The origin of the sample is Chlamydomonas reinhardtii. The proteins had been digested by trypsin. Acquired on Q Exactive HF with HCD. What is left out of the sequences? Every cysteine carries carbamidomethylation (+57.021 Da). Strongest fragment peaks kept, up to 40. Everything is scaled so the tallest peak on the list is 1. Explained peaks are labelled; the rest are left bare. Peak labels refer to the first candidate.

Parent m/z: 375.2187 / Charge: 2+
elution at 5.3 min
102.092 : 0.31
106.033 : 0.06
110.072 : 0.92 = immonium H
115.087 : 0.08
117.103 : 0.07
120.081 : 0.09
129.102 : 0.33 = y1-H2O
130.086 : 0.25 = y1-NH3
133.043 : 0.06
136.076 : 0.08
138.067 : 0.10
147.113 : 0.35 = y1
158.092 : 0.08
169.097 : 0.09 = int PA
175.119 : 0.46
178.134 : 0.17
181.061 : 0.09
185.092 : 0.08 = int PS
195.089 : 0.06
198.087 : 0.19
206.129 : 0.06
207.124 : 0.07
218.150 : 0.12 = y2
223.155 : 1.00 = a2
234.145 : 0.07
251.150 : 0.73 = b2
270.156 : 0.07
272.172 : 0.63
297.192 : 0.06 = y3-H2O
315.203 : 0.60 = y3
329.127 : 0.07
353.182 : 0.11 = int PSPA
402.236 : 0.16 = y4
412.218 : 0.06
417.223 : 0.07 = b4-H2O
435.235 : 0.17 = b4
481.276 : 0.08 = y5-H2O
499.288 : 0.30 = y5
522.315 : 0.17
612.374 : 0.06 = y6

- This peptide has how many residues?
  Its length is 7 residues.

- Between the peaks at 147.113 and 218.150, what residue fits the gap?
  The spacing comes out at 71.037. That corresponds to alanine (A), residue mass 71.037.

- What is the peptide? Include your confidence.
  HLPSPAK (prob. 0.99)

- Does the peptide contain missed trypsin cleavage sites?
  The peptide contains none.

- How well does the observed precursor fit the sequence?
  The m/z calculates to 375.2189, so the error is -0.4 ppm.

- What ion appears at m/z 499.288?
  It is y5 at m/z 499.288: the last 5 residues (PSPAK), charge 1+.

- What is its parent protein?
  Elongation factor Tu, chloroplastic (CHLRE_12g516200v5, A8JHX9), residues 341 to 347.